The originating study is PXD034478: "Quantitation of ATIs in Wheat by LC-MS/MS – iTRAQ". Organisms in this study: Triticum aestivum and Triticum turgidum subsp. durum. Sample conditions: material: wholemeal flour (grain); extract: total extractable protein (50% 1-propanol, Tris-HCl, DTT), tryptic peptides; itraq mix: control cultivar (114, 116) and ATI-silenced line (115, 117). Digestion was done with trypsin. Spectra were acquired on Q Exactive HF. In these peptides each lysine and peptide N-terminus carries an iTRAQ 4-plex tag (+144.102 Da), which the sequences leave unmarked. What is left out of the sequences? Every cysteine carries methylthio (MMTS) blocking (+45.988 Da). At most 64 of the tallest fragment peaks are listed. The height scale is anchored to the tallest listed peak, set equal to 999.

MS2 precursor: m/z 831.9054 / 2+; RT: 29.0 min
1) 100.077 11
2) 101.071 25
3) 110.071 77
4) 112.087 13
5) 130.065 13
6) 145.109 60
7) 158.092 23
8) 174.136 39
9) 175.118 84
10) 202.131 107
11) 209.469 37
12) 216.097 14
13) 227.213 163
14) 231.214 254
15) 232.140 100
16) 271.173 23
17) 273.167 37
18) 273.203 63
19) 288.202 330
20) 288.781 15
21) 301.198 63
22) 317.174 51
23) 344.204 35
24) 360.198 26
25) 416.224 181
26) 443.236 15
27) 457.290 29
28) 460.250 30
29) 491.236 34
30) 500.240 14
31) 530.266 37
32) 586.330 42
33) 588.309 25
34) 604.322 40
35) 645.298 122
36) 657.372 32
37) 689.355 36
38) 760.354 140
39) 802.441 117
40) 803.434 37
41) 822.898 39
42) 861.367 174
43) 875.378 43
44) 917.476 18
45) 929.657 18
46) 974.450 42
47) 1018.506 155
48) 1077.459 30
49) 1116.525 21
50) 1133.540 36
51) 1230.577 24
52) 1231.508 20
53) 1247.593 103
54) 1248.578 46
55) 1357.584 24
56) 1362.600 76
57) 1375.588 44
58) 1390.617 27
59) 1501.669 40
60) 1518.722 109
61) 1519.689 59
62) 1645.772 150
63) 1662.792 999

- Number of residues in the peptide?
  14 residues in total.

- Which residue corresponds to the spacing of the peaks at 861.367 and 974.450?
  They sit 113.083 apart, and that matches leucine or isoleucine (L/I) (residue mass 113.084).

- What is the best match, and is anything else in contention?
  {"GVDNDTDLTANDLR": "99%"}

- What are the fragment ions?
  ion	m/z
y1	175.118
y2	288.202
y5	588.309
y6	689.355
y7	802.441
y8	917.476
y9	1018.506
y10	1133.540
y11	1247.593
y12	1362.600
b1	202.131
b2	301.198
b3	416.224
b4	530.266
b5	645.298
b7	861.367
b8	974.450
b12	1375.588
y1-NH3	158.092
y2-NH3	271.173
y4-NH3	500.240
y10-NH3	1116.525
b12-H2O	1357.584
a1	174.136
a2	273.203
parent-H2O++	822.898
parent	1662.792
imm R-NH3	112.087
tag ion	145.109

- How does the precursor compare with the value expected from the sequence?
  Expected m/z 831.9062; deviation -1.0 ppm.

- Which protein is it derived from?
  Pyruvate, phosphate dikinase (TRITD_1Av1G161630, A0A9R0UZS6, Triticum turgidum), residues 229 to 242; number of other genes with the same peptide: 7.

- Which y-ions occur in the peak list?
  y1, y2, y5, y6, y7, y8, y9, y10, y11 and y12.